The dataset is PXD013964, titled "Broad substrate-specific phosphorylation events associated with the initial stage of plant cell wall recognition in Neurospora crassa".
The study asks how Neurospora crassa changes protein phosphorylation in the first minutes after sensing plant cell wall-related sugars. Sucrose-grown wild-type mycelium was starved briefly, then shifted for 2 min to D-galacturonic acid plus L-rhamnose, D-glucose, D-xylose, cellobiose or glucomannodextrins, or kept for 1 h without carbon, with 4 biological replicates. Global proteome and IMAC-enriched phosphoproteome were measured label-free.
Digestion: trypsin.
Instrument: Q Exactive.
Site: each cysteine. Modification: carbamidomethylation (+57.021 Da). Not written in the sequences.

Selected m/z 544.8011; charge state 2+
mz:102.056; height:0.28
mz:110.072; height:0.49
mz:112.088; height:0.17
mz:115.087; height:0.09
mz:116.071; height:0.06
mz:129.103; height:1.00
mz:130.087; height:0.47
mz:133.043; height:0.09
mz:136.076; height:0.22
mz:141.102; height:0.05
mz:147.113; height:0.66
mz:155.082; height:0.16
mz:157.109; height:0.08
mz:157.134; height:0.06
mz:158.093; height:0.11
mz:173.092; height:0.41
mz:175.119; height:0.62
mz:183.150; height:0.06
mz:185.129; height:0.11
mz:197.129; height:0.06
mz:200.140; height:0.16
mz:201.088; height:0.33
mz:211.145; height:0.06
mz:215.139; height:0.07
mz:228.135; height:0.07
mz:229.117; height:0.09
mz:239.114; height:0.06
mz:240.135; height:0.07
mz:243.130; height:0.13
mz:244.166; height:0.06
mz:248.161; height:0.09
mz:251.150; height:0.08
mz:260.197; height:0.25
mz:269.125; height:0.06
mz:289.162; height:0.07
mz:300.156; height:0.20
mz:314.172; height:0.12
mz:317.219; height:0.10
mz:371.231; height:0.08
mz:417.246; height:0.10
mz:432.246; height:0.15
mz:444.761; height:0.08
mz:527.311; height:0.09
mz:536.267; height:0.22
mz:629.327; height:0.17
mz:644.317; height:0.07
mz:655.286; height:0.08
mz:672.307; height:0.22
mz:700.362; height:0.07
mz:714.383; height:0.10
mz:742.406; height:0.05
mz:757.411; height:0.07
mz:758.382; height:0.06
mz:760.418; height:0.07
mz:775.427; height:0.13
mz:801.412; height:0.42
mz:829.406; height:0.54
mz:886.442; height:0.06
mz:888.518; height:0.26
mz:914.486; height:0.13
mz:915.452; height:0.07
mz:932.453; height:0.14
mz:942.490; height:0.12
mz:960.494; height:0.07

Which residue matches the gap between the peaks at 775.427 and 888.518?
Delta = 113.091; match: leucine or isoleucine (L/I) (residue mass 113.084).

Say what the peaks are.
147.11 y1 | 260.20 y2 | 775.43 y6 | 888.52 y7 | 444.76 y7++ | 201.09 b2 | 314.17 b3 | 700.36 b6 | 829.41 b7 | 942.49 b8 | 129.10 y1-H2O | 130.09 y1-NH3 | 371.23 y3-H2O | 173.09 a2 | 801.41 a7 | 102.06 Imm-E | 112.09 Imm-R-NH3

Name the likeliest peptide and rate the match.
AELTREELK
Match confidence: firm

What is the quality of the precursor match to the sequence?
By calculation the m/z is 544.8009, which means an error of +0.3 ppm.

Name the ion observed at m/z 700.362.
The ion b6 accounts for m/z 700.362: the first 6 residues (AELTRE), charge 1+.